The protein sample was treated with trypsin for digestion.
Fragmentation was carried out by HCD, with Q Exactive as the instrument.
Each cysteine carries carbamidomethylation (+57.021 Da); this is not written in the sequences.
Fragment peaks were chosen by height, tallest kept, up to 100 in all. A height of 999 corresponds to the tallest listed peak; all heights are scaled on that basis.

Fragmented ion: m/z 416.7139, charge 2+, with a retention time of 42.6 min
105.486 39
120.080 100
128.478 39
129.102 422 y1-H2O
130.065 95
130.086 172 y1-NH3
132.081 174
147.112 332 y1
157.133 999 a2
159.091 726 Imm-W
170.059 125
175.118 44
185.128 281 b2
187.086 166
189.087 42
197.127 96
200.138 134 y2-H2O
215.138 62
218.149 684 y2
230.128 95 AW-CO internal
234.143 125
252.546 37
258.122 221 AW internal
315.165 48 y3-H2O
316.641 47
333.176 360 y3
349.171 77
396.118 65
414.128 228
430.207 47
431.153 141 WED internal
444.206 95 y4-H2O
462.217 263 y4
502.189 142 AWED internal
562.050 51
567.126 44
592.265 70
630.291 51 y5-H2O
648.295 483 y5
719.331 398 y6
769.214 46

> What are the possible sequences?
LAWEDAK
P(correct): 0.99

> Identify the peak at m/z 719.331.
The peak at m/z 719.331 comes from y6, that is, the last 6 residues (AWEDAK), charge 1+.

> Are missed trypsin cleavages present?
Count: 0.